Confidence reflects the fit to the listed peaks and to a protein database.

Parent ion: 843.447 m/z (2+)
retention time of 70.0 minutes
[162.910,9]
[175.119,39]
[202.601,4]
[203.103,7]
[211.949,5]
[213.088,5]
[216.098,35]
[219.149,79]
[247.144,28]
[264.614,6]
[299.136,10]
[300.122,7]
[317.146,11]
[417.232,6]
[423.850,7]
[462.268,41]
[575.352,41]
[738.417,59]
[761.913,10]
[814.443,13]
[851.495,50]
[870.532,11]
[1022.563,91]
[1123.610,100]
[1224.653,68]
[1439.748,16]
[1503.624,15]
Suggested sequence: FVSQTTGNLYISTVR [99%]
Chemical formula: C75H120N20O24
Matched intensity: 87%
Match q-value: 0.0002
Precursor neutral mass: 1684.879 Da
Peak assignments:
175.12,y1
203.10,int. TT
216.10,int. SQ
219.15,a2
247.14,b2
299.14,int. SQT-18
317.15,int. SQT
462.27,y4
575.35,y5
738.42,y6
851.50,y7
1022.56,y9
1123.61,y10
1224.65,y11
1439.75,y13

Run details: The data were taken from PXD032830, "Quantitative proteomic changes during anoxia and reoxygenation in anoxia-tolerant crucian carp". The study asks how the proteome of the anoxia-tolerant crucian carp responds to anoxia and reoxygenation. Brain, heart and liver from fish kept in normoxia, five days of anoxia, or five days of anoxia plus one day of reoxygenation (six fish per group) were analysed by label-free proteomics. Experimental condition: organism: Carassius carassius. Cleavage enzyme: trypsin. Recorded on Q Exactive.